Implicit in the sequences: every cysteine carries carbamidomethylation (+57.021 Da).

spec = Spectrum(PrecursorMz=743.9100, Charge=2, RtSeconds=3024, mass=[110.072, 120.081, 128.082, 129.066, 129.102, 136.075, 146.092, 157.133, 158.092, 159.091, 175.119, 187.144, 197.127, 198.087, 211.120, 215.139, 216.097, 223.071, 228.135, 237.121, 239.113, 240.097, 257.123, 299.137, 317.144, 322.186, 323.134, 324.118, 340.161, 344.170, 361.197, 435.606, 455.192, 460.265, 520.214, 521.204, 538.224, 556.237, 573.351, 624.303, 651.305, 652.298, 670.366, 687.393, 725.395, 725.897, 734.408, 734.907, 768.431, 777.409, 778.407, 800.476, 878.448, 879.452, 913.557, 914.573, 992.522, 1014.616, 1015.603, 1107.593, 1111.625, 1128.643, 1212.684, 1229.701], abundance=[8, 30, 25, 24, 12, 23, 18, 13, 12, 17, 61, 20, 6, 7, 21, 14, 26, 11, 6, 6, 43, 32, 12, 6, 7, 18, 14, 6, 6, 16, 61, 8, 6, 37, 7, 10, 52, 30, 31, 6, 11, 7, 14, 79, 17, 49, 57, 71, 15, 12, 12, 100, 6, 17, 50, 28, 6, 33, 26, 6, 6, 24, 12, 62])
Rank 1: QQTNTLLNLVWR via the M+1 peak
Confidence in the match: probable
Formula: C66H108N20O19
Bonds covered: 10 of 11
Protein's organism: Homo sapiens
Observed mass: 1485.805 Da (M+1 peak)
Residues whose order the peaks leave open: none
Marked peaks: y1 = 175.119, y2 = 361.197, y3 = 460.265, y4 = 573.351, y5 = 687.393, y6 = 800.476, y7 = 913.557, y8 = 1014.616, y9 = 1128.643, y10 = 1229.701, b2 = 257.123, y1-NH3 = 158.092, y2-NH3 = 344.170, y5-NH3 = 670.366, y9-NH3 = 1111.625, y10-NH3 = 1212.684, b2-H2O = 239.113, b2-NH3 = 240.097, b3-H2O = 340.161, b4-NH3 = 455.192, b5-NH3 = 556.237, precursor-H2O^2 = 734.408, internal TL-CO = 187.144, internal TL-H2O = 197.127, internal TN-H2O = 198.087, internal TL = 215.139, internal TN = 216.097, internal LN = 228.135, internal TNT-H2O = 299.137, internal TNT = 317.144, imm. W = 159.091, precursor-H2O^2 isotope = 734.907

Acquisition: The sample analysed here came from Homo sapiens. Digestion protease: trypsin. The experiment used HCD for fragmentation.